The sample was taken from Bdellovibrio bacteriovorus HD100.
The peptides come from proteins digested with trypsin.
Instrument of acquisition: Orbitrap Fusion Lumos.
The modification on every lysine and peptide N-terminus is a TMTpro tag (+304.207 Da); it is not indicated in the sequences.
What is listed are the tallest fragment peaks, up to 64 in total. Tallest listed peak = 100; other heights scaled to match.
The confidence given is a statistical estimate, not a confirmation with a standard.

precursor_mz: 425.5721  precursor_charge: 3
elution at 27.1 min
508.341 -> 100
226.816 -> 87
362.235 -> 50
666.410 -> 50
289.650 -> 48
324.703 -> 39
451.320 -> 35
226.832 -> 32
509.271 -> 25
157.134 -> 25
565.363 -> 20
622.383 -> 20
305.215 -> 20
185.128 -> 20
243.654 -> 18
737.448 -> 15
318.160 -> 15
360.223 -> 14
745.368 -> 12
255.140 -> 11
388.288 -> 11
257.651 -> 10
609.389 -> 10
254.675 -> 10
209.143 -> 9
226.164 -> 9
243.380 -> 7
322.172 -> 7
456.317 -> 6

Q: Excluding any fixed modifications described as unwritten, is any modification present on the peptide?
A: Affirmative: oxidation on M2.

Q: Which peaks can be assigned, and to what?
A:
- y2, 508.341
- b1, 362.235
- y1, 451.320
- b2, 509.271
- y3, 565.363
- y4, 622.383
- cleaved tag, 305.215
- y2++, 254.675
- y1++, 226.164

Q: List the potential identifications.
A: GM[+15.9949]SGGGGK, probability 0.99

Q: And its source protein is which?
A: Adventurous gliding motility protein V (aglV, Q6MRB0), residues 2 to 9.

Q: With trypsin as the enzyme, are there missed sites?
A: Count: 0.